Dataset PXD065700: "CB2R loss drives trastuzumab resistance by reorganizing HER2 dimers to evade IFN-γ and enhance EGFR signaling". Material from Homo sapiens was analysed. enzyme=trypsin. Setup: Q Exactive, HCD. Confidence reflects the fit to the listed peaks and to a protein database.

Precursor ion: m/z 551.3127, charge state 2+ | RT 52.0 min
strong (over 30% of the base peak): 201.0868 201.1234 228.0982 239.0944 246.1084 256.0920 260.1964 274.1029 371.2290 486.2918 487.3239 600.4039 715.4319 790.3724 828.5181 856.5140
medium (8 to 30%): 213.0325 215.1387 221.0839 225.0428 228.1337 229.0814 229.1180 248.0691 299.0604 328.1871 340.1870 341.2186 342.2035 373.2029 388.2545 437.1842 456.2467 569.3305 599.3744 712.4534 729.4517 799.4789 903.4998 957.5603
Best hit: [Carbamidomethyl]-SEIDLVQIK - fairly confident
Share of listed intensity explained: 54%
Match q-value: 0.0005
Source protein: Annexin A7 (ANXA7, P20073)
Organism: Homo sapiens
Observed mass: 1100.611 Da
Labelled peaks:
260.1964	y2
388.2545	y3
487.3239	y4
600.4039	y5
715.4319	y6
828.5181	y7
957.5603	y8
274.1029	b2
371.2290	y3-17
256.0920	b2-18
246.1084	a2
201.1234	ID-28 internal
228.1337	VQ internal
229.1180	ID internal
328.1871	DLV internal
341.2186	LVQ internal
342.2035	IDL internal
456.2467	DLVQ internal